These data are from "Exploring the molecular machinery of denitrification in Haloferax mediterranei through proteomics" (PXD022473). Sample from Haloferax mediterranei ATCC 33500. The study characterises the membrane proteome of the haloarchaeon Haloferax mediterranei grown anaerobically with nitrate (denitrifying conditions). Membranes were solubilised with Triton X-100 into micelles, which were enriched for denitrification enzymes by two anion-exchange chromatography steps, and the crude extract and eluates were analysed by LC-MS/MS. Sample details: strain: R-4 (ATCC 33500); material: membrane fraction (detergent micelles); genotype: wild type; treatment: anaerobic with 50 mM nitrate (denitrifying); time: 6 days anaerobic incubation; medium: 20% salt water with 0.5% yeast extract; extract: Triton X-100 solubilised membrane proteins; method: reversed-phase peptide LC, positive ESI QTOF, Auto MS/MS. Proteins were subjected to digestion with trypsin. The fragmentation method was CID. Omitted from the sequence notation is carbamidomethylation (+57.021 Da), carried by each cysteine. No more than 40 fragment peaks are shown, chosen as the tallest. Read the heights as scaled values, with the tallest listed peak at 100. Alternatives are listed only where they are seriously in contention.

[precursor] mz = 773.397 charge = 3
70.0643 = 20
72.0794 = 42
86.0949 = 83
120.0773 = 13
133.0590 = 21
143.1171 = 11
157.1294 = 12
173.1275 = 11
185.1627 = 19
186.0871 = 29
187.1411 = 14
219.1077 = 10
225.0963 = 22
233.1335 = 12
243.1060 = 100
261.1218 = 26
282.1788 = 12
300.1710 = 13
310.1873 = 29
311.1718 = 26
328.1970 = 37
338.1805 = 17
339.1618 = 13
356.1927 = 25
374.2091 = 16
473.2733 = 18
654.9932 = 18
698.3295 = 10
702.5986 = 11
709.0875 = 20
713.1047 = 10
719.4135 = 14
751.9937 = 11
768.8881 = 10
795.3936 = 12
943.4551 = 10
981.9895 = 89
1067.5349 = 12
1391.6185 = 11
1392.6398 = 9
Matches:
1) ANGLPYLVVFDADGSISWTHR 90%
Formula: C106H156N28O31
Theoretical neutral mass: 2317.1491 Da
Matched intensity: 64%
Cleavages seen: 5 of 20
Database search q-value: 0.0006
Source protein: Thioredoxin (trxA, I3R404)
Position in protein: 156-176
Organism: Haloferax mediterranei
Peaks accounted for:
70.0643 = 20 = Imm-P
72.0794 = 42 = Imm-V
86.0949 = 83 = Imm-L/I
120.0773 = 13 = unassigned
133.0590 = 21 = unassigned
143.1171 = 11 = unassigned
157.1294 = 12 = unassigned
173.1275 = 11 = unassigned
185.1627 = 19 = unassigned
186.0871 = 29 = b2
187.1411 = 14 = unassigned
219.1077 = 10 = unassigned
225.0963 = 22 = b3-H2O
233.1335 = 12 = unassigned
243.1060 = 100 = b3
261.1218 = 26 = internal PY
282.1788 = 12 = unassigned
300.1710 = 13 = unassigned
310.1873 = 29 = unassigned
311.1718 = 26 = unassigned
328.1970 = 37 = a4
338.1805 = 17 = b4-H2O
339.1618 = 13 = b4-NH3
356.1927 = 25 = b4
374.2091 = 16 = internal LPY
473.2733 = 18 = internal PYLV
654.9932 = 18 = unassigned
698.3295 = 10 = unassigned
702.5986 = 11 = unassigned
709.0875 = 20 = unassigned
713.1047 = 10 = unassigned
719.4135 = 14 = internal PYLVVF
751.9937 = 11 = unassigned
768.8881 = 10 = unassigned
795.3936 = 12 = y14++
943.4551 = 10 = unassigned
981.9895 = 89 = y17++
1067.5349 = 12 = unassigned
1391.6185 = 11 = y12
1392.6398 = 9 = unassigned